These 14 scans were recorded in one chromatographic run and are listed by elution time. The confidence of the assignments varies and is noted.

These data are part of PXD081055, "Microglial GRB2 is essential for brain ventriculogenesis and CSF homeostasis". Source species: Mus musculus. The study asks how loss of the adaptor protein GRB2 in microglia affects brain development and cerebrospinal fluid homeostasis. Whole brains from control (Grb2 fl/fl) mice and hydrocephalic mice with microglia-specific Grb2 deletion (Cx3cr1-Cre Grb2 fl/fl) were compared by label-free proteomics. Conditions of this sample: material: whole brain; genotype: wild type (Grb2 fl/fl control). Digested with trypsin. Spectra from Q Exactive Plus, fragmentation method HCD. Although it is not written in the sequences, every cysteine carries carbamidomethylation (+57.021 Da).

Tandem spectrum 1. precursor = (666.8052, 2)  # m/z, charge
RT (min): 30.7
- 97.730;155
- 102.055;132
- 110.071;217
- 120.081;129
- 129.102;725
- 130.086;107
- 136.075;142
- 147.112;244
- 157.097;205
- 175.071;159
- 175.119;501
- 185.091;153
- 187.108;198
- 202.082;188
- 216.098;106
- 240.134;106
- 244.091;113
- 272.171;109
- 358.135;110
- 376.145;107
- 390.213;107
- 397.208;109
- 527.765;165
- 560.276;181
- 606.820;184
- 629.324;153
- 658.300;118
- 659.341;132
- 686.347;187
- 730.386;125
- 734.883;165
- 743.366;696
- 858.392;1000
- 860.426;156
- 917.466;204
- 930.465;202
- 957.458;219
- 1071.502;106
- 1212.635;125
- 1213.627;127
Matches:
- SSSNVN(+0.98)GGPELDR [0.99]
Residues whose order the peaks leave open: P9-D12
Annotation: {"102.055": "imm E", "175.071": "b2", "175.119": "y1", "202.082": "internal-SN", "244.091": "b3-H2O", "358.135": "b4-H2O", "376.145": "b4", "397.208": "internal-GPEL", "629.324": "y5", "686.347": "y6", "743.366": "y7", "858.392": "y8", "957.458": "y9", "1071.502": "y10"}

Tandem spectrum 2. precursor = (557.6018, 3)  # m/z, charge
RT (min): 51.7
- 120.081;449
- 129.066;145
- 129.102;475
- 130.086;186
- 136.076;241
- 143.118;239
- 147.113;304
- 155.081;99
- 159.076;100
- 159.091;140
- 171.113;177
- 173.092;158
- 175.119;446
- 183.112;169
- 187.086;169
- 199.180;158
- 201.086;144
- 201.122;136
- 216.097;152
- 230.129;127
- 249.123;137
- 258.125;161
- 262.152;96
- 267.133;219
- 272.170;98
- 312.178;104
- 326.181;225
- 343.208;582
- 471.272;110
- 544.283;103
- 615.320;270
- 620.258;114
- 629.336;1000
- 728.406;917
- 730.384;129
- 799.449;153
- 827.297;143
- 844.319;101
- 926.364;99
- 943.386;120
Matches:
- AWGNN(+0.98)QDGVVASQPAR [0.40]
- AWGN(+0.98)NQDGVVASQPAR [0.35]
- AWGNNQ(+0.98)DGVVASQPAR [0.10]
Annotation, taking the likeliest candidate: {"143.118": "internal-VA-CO", "159.076": "internal-AS", "159.091": "imm W", "171.113": "internal-VA", "175.119": "y1", "216.097": "internal-SQ", "230.129": "a2", "258.125": "b2", "326.181": "y3-NH3", "343.208": "y3", "471.272": "y4", "629.336": "y6", "728.406": "y7", "827.297": "b8-NH3", "844.319": "b8", "926.364": "b9-NH3", "943.386": "b9"}

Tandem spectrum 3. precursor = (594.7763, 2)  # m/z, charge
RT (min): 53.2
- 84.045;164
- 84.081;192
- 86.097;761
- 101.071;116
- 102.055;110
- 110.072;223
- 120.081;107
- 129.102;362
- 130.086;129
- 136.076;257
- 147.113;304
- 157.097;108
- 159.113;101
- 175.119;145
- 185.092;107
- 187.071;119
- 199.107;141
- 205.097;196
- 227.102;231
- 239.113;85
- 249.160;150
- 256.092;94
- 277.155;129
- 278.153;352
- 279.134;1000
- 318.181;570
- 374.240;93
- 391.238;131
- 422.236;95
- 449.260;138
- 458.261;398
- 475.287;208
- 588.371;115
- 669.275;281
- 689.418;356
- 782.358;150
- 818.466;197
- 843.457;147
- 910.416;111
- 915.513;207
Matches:
- THCGNVLQPY [0.60]
Annotation: {"84.045": "imm Q-NH3", "86.097": "imm L/I", "101.071": "imm Q", "110.072": "imm H", "136.076": "imm Y", "239.113": "b2", "279.134": "y2", "669.275": "b6", "782.358": "b7", "910.416": "b8"}

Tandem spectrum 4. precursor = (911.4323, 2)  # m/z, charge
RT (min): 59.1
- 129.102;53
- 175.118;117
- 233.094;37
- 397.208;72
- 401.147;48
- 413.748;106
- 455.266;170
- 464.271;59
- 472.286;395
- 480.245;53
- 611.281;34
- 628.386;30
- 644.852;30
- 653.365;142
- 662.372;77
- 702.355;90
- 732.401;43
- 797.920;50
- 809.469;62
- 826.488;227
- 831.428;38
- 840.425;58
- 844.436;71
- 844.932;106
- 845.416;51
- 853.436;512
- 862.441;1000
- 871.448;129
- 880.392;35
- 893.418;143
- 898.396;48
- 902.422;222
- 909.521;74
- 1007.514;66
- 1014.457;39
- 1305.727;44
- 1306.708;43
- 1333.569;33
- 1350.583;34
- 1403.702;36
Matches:
- EMGTPLADT(+79.97)PTRPVTR [0.99]
Residues whose order the peaks leave open: E1-T4, P5-T9, P10-T11, P13-T15
Annotation: {"175.118": "y1", "233.094": "a2", "397.208": "internal-PLAD", "401.147": "b4-H2O", "472.286": "y4", "611.281": "b6-H2O", "628.386": "y5", "653.365": "y12-H3PO4++", "702.355": "y12++", "732.401": "y14-H3PO4++", "797.920": "y15-H3PO4++", "826.488": "y7", "862.441": "p-H3PO4++", "898.396": "b9-H3PO4", "902.422": "p-H2O++", "909.521": "y8-H3PO4", "1305.727": "y12-H3PO4", "1350.583": "b12", "1403.702": "y12"}

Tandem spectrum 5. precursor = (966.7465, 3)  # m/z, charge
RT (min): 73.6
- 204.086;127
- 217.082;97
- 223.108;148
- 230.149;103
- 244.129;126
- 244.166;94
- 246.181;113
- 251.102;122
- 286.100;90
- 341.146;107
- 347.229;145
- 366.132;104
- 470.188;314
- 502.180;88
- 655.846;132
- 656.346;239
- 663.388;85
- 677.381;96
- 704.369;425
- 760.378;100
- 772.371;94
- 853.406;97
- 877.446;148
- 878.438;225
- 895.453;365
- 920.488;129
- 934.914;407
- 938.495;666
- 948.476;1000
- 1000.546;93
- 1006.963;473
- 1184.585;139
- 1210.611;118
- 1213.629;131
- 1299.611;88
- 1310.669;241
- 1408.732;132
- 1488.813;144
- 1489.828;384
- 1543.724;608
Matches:
- YSDTTDSDPENEPFDEDQHSQITKV selected as M+1 [0.90]
Residues whose order the peaks leave open: Y1-S2, T4-D8, P9-E12, P13-F14, E16-I22, K24-V25
Annotation: {"223.108": "a2", "246.181": "y2", "251.102": "b2", "341.146": "internal-PEN", "347.229": "y3", "366.132": "b3", "470.188": "internal-PENE", "772.371": "y13++", "1006.963": "y17++", "1184.585": "y10", "1299.611": "y11", "1543.724": "y13"}

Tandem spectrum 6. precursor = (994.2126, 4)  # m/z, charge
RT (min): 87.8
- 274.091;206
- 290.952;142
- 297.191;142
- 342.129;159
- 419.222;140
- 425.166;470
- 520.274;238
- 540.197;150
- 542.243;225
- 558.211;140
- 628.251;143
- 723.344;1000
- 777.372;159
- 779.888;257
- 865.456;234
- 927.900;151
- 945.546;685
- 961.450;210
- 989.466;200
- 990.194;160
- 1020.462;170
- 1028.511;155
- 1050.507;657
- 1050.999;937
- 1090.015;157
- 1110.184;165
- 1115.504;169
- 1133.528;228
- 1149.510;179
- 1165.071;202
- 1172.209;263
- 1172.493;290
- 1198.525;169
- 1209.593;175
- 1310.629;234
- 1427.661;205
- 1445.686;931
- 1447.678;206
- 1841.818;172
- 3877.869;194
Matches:
- QETTDADETQAYYKVEPSLEDLPAKENQEETGNTK selected as M+2 [0.60]
Annotation: {"297.191": "internal-PAK", "342.129": "b3-NH3", "419.222": "y4", "520.274": "y5", "542.243": "internal-PSLED", "558.211": "b5-NH3", "628.251": "b6-H2O", "723.344": "y13++", "779.888": "y14++", "927.900": "b16-H2O++", "989.466": "p-NH3++++", "1020.462": "y9", "1050.507": "y19++", "1149.510": "y10", "1172.493": "b11-H2O", "1198.525": "b21-H2O++", "1427.661": "y13-H2O", "1445.686": "y13"}

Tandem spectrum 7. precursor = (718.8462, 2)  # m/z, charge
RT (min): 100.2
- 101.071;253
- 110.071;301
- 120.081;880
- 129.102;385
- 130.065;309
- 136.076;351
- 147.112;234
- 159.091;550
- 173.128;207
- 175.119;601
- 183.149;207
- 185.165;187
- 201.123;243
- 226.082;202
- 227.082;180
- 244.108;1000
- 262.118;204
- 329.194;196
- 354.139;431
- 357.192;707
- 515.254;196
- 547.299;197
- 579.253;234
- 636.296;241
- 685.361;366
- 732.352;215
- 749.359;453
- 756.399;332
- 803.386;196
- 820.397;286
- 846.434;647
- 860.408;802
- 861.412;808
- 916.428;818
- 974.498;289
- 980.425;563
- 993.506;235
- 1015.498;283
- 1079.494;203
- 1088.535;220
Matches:
- WGLVCAGLADM(+15.99)AR selected as M+1 [0.90]
Residues whose order the peaks leave open: W1-G2, G7-L8, A9-A12
Annotation: {"159.091": "imm W", "175.119": "y1", "244.108": "b2", "329.194": "a3", "357.192": "b3", "515.254": "y5-CH4SO", "579.253": "y5", "685.361": "y7-CH4SO", "749.359": "y7", "756.399": "y8-CH4SO", "820.397": "y8", "916.428": "y9-CH4SO", "980.425": "y9", "1015.498": "y10-CH4SO", "1079.494": "y10"}

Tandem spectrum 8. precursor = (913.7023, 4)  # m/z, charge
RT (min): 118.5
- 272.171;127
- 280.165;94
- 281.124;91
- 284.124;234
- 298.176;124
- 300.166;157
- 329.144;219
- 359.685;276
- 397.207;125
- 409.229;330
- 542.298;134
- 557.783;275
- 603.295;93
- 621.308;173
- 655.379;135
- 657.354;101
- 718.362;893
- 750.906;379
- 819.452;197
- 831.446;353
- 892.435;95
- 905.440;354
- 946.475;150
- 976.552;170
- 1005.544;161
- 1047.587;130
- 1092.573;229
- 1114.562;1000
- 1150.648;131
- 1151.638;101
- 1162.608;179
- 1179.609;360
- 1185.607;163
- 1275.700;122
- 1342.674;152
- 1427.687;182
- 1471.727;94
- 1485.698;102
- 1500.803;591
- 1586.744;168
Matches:
- DVNPSILFSSQQEHQDTLALGGQAPADLPPDHPR selected as M+1 [0.85]
Residues whose order the peaks leave open: D1-N3, P4-L20, G21-Q23, P25-A26, P30-D31, P33-R34
Annotation: {"272.171": "y2", "280.165": "internal-PSI-H2O", "284.124": "internal-PAD", "298.176": "internal-PSI", "329.144": "b3", "359.685": "y6++", "397.207": "internal-PADL", "409.229": "y3", "557.783": "y10++", "603.295": "y5-H2O", "621.308": "y5", "718.362": "y6", "831.446": "y7", "946.475": "y8", "1114.562": "y10", "1185.607": "y11", "1427.687": "y14"}

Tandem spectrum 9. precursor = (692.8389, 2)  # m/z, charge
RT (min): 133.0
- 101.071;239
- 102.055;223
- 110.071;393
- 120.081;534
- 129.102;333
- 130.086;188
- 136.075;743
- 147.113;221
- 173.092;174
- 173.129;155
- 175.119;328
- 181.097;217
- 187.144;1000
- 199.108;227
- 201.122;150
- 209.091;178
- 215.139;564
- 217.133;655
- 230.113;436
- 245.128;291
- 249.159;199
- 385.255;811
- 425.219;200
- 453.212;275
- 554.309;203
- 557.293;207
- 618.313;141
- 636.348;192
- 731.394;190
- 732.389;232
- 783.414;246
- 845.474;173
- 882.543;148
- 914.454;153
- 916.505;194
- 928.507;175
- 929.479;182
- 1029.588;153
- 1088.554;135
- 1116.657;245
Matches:
- EPPFMFGVLHPN [0.85]
Residues whose order the peaks leave open: E1-F4, G7-H10, P11-N12
Annotation: {"102.055": "a1", "110.071": "imm H", "120.081": "imm F", "199.108": "a2", "209.091": "b2-H2O", "230.113": "y2", "453.212": "b4-H2O", "636.348": "y6", "783.414": "y7", "914.454": "y8"}

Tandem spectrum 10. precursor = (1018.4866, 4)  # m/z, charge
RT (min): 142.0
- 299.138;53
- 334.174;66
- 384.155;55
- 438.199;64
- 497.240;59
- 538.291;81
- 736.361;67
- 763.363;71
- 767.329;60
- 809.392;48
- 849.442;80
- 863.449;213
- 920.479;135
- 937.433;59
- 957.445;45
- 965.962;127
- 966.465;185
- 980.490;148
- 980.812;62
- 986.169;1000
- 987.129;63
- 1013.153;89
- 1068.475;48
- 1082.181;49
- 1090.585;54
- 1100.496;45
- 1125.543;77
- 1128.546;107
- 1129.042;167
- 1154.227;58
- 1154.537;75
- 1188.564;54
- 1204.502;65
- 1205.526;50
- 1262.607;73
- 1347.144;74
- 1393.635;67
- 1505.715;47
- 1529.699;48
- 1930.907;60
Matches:
- LYYGLSEGEVAGHPAGPDPLDPTDLNGAHFDPEVYLDK selected as M+2 [0.60]
Annotation: {"334.174": "internal-YGL", "384.155": "internal-YYG", "438.199": "internal-PAGPD", "497.240": "b4", "538.291": "y4", "809.392": "y14++", "863.449": "y7", "957.445": "y17-NH3++", "965.962": "y17++", "966.465": "y17++ isotope", "1125.543": "y9", "1128.546": "y20++", "1129.042": "y20++ isotope", "1262.607": "y10", "1347.144": "y25++", "1930.907": "y17"}

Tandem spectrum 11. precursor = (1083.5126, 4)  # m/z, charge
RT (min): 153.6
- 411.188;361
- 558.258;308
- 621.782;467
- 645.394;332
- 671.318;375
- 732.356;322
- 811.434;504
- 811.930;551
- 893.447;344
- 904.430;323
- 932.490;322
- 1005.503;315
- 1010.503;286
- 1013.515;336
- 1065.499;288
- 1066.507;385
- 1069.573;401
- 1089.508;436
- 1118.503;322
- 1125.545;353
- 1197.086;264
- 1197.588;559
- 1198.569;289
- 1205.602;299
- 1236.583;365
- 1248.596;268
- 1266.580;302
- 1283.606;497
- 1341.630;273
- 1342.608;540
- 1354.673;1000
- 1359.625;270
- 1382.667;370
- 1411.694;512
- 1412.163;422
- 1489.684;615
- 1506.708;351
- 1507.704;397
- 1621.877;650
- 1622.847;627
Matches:
- QIADFMASTSHAVFPASSMNFSM(+15.99)MTPINDLHTADSLNLAK selected as M+3 [0.20]
- QIADFMASTSHAVFPASSM(+15.99)NFSMMTPINDLHTADSLNLAK selected as M+3 [0.20]
- QIADFMASTSHAVFPASSMNFSMM(+15.99)TPINDLHTADSLNLAK selected as M+3 [0.15]
Annotation, taking the likeliest candidate: {"411.188": "b4-NH3", "558.258": "b5-NH3", "621.782": "b12-H2O++", "645.394": "y6", "671.318": "b13-H2O++", "811.434": "y15++", "811.930": "y15++ isotope", "932.490": "y9", "1069.573": "y10", "1341.630": "b13-H2O", "1342.608": "b13-NH3", "1359.625": "b13", "1411.694": "y13", "1489.684": "b14-NH3", "1506.708": "b14", "1507.704": "b14 isotope", "1621.877": "y15"}

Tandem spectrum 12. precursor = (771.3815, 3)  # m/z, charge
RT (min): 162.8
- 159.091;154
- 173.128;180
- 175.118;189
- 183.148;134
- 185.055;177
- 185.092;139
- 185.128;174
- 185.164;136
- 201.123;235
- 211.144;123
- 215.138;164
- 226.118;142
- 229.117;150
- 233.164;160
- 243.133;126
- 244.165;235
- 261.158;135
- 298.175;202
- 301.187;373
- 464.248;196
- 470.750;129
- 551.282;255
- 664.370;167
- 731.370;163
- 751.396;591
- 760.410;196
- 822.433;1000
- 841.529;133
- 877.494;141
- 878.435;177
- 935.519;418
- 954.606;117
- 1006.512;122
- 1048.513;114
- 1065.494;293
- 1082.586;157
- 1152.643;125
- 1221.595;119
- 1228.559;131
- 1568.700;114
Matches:
- IASFFGN(+0.98)NVDYFIASLSYGPK selected as M+1 [0.30]
- IASFFGNN(+0.98)VDYFIASLSYGPK selected as M+1 [0.30]
- IASFFGNNVDYFIASLSYGPK selected as M+2 [0.25]
Annotation, taking the likeliest candidate: {"173.128": "internal-SL-CO", "185.128": "b2", "201.123": "internal-SL", "233.164": "internal-FI-CO", "244.165": "y2", "261.158": "internal-FI", "301.187": "y3", "464.248": "y4", "551.282": "y5", "664.370": "y6", "751.396": "y7", "822.433": "y8", "935.519": "y9", "1082.586": "y10"}

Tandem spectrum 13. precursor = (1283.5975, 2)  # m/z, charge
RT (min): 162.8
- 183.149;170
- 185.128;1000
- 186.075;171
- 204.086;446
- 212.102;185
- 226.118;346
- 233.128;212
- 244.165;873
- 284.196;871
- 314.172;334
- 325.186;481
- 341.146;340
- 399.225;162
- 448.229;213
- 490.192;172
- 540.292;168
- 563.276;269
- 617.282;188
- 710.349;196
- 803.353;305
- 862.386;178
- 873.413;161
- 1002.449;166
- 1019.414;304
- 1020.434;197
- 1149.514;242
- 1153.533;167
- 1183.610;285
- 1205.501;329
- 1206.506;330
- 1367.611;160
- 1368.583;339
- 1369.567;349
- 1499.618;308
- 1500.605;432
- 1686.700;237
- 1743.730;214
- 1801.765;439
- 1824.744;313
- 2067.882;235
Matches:
- AIVVDPLNGWMYWTDWEEDPK selected as M+2 [0.55]
- AIVVDPLN(+0.98)GWMYWTDWEEDPK selected as M+1 [0.35]
Annotation, taking the likeliest candidate: {"185.128": "b2", "244.165": "y2", "284.196": "b3", "314.172": "internal-VVD", "325.186": "internal-PLN", "617.282": "y5", "803.353": "y6", "1019.414": "y8", "1205.501": "y9", "1206.506": "y9 isotope", "1368.583": "y10", "1499.618": "y11"}

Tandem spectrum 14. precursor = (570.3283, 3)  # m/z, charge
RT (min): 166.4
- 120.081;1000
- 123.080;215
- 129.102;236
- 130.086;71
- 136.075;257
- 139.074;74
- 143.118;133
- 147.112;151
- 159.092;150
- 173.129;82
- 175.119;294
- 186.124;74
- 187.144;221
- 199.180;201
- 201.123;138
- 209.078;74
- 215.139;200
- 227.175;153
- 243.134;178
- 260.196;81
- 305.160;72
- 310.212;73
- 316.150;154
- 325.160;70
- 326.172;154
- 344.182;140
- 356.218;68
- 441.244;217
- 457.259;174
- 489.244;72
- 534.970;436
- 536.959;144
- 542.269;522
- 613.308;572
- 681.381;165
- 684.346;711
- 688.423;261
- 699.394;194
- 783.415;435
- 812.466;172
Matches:
- LTEILELLVAAGYFR selected as M+1 [0.99]
Residues whose order the peaks leave open: L1-T2, I4-E6, G12-F14
Annotation: {"120.081": "imm F", "136.075": "imm Y", "175.119": "y1", "187.144": "a2", "199.180": "internal-IL-CO", "215.139": "b2", "227.175": "internal-IL", "243.134": "internal-EI", "305.160": "y2-NH3", "326.172": "b3-H2O", "344.182": "b3", "356.218": "internal-EIL", "542.269": "y4", "613.308": "y5", "681.381": "b6-H2O", "684.346": "y6", "699.394": "b6", "783.415": "y7"}